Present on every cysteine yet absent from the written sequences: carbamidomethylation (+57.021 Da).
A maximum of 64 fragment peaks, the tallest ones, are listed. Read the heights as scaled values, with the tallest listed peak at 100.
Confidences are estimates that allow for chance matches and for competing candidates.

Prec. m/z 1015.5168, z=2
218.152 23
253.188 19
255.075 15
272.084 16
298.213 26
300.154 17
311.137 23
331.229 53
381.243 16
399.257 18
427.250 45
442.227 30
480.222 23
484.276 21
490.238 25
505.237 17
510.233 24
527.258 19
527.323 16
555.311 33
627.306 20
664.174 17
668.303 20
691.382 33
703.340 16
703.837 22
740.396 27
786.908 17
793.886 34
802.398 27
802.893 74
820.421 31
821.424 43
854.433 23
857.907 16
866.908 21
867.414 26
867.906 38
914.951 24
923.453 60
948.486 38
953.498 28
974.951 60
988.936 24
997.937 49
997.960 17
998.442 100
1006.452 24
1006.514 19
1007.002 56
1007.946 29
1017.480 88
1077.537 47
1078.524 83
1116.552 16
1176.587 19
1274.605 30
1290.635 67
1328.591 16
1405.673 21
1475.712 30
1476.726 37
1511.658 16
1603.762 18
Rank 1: AILEGAGQNVEQECSLLAK, 0.99
Mods: only the fixed ones
Mass error: +2.0 ppm
Bonds covered: 13 of 18
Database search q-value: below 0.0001
Protein match: Protein mono-ADP-ribosyltransferase PARP14 (Parp14, Q2EMV9)
Residues: 1272-1290
Organism: Mus musculus
Measured neutral mass: 2029.019 Da
Stretches of unproven order: A1-I2, G7-Q8, C14-L16, A18-K19
Annotated peaks: y2 218.15 | y3 331.23 | y6 691.38 | y7 820.42 | y8 948.49 | y9 1077.54 | y10 1176.59 | y11 1290.64 | y13 1475.71 | y15 1603.76 | y15++ 802.40 | y16++ 866.91 | y17++ 923.45 | b3 298.21 | b4 427.25 | b5 484.28 | b6 555.31 | b8 740.40 | b9 854.43 | b10 953.50 | y15-NH3++ 793.89 | y16-H2O++ 857.91 | y17-NH3++ 914.95 | a4 399.26 | p-H2O++ 1006.51 | p-NH3++ 1007.00 | internal LEG 300.15 | y16++ isotope 867.41 | y13 isotope 1476.73

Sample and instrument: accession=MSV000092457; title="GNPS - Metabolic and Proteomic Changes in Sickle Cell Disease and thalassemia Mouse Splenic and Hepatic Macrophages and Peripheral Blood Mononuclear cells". The sample was obtained from Mus musculus. Experimental condition: material: spleen macrophages; health: beta-thalassemia; genotype: Hbbth3/+ (heterozygous beta1/beta2 globin deletion). The proteins underwent trypsin digestion. The data come from timsTOF Pro 2.